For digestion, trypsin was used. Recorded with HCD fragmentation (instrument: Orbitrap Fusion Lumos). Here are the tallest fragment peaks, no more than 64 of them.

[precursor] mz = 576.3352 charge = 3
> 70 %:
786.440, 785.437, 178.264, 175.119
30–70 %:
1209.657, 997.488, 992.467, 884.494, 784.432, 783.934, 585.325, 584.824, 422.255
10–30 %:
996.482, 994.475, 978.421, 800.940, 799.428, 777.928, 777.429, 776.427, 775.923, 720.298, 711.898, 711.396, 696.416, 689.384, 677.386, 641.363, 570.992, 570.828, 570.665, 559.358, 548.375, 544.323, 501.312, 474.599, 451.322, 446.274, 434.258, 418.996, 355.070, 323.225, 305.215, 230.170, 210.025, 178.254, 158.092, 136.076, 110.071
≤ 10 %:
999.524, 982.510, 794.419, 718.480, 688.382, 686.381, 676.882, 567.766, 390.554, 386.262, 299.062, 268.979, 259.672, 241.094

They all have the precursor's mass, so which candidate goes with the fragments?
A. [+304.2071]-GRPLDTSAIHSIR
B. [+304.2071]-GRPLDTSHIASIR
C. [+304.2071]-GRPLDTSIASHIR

Which one? B, [+304.2071]-GRPLDTSHIASIR. The b and y ion matches total 8 for A, 12 for B and 7 for C.

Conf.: very high, 99%
Assigned peaks: 110.071 imm H, 158.092 y1-NH3, 175.119 y1, 259.672 b2 2+, 305.215 tag ion, 422.255 b5 2+, 446.274 y4, 501.312 b2-NH3, 559.358 y5, 570.665 p-NH3 3+, 584.824 b8 2+, 585.325 b8 2+ isotope, 641.363 b9 2+, 676.882 b10 2+, 677.386 b10 2+ isotope, 696.416 y6, 711.396 b11-H2O 2+, 884.494 y8, 999.524 y9, 1209.657 y11